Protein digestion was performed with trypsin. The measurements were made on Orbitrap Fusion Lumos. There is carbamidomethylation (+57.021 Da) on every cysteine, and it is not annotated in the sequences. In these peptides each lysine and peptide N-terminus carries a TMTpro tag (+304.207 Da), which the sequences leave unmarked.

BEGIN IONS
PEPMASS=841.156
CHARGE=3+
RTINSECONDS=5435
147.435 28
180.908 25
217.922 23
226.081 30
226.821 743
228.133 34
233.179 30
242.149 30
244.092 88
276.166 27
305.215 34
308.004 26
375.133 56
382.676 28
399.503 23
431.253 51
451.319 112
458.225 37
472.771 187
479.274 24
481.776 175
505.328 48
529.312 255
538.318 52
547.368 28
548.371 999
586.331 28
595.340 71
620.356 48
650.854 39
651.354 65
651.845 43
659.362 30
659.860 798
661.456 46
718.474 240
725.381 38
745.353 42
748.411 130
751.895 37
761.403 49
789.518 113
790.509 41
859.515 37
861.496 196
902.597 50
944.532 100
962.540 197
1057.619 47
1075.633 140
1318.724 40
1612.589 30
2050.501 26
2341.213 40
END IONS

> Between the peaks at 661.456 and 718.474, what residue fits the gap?
The spacing comes out at 57.018. That corresponds to glycine (G), residue mass 57.021.

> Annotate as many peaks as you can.
y1 +K at 451.319; y2 +P at 548.371; y3 +L at 661.456; y4 +G at 718.474; y5 +A at 789.518; y6 +I at 902.597; b2 +TV at 505.328; b3 +D at 620.356; b4 +Q at 748.411; b5 +L at 861.496; b6 +T at 962.540; b7 +L at 1075.633; b9 +NE at 1318.724; b6-H2O at 944.532; b7-H2O at 1057.619; int. LN at 228.133; int. QL at 242.149; int. DQ at 244.092; int. NEM at 375.133; int. DQLT at 458.225; tag ion at 305.215

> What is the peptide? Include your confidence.
TVDQLTLNEMAVIAGLPK [secure]

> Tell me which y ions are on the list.
y1, y2, y3, y4, y5 and y6.

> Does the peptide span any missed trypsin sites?
The peptide contains none.